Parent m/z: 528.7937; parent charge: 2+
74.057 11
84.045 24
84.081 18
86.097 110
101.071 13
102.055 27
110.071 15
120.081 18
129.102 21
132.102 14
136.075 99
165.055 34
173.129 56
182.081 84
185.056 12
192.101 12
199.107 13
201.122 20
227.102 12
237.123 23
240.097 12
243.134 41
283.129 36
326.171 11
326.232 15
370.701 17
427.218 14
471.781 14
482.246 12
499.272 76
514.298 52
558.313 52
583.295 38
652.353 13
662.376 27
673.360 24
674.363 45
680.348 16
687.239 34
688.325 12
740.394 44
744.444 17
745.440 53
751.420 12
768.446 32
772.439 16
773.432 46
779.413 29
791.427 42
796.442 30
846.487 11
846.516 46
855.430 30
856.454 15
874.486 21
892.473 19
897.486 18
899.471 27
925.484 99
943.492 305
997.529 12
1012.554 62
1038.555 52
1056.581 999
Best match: RARDTPVEL (90%)
Formula: C44H77N15O15
Calculated mass: 1055.5724 Da
Explained intensity: 50%
Bonds covered: 3 of 8
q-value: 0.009
Taxon: Homo sapiens
Neutral mass: 1055.573 Da
Fragment matches:
74.057 11 none
84.045 24 imm. E-H2O
84.081 18 none
86.097 110 imm. L/I
101.071 13 none
102.055 27 imm. E
110.071 15 none
120.081 18 none
129.102 21 none
132.102 14 y1
136.075 99 none
165.055 34 none
173.129 56 none
182.081 84 none
185.056 12 none
192.101 12 none
199.107 13 none
201.122 20 none
227.102 12 none
237.123 23 none
240.097 12 none
243.134 41 y2-H2O
283.129 36 none
326.171 11 none
326.232 15 none
370.701 17 none
427.218 14 none
471.781 14 none
482.246 12 b4-NH3
499.272 76 b4
514.298 52 none
558.313 52 y5
583.295 38 b5-NH3
652.353 13 none
662.376 27 none
673.360 24 none
674.363 45 none
680.348 16 b6-NH3
687.239 34 none
688.325 12 none
740.394 44 none
744.444 17 none
745.440 53 none
751.420 12 none
768.446 32 a7
772.439 16 none
773.432 46 none
779.413 29 b7-NH3
791.427 42 none
796.442 30 b7
846.487 11 none
846.516 46 none
855.430 30 none
856.454 15 none
874.486 21 none
892.473 19 none
897.486 18 a8
899.471 27 none
925.484 99 b8
943.492 305 none
997.529 12 none
1012.554 62 none
1038.555 52 none
1056.581 999 parent

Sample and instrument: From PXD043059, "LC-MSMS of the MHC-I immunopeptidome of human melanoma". In terms of species, the sample is from Homo sapiens. Conditions of this sample: extract: MHC class I immunoprecipitated peptides. Digestion protocol: none (no protease). Spectrometer: orbitrap.